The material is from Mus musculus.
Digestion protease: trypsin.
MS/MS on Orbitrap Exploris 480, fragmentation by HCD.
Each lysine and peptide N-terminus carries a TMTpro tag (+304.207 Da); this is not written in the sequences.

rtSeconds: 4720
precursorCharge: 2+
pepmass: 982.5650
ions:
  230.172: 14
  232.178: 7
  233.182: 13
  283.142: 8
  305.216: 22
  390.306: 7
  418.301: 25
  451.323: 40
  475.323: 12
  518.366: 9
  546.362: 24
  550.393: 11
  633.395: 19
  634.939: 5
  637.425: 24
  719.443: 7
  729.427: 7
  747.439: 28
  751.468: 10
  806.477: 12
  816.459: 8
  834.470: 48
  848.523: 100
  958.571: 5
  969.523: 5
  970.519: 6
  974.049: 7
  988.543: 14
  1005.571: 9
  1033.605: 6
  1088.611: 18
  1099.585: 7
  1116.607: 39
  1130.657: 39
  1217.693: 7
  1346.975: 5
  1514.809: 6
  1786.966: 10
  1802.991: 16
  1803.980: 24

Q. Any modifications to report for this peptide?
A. The answer is no.

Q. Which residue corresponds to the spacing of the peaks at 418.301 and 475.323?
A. The spacing of 57.022 matches glycine (G), whose residue mass is 57.021.

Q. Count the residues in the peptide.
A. 14 residues in total.

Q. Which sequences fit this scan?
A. LGASNSPGQPNSVK, 99%

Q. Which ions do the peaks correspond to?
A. internal-PGQ at 283.142, cleaved tag at 305.216, a1 at 390.306, b1 at 418.301, y1 at 451.323, b2 at 475.323, a3 at 518.366, b3 at 546.362, y2 at 550.393, b4 at 633.395, y3 at 637.425, a5 at 719.443, b5-H2O at 729.427, b5 at 747.439, y4 at 751.468, a6 at 806.477, b6-H2O at 816.459, b6 at 834.470, y5 at 848.523, y6-H2O at 958.571, precursor-NH3++ at 974.049, b8 at 988.543, y7 at 1033.605, a9 at 1088.611, b9-NH3 at 1099.585, b9 at 1116.607, y8 at 1130.657, y9 at 1217.693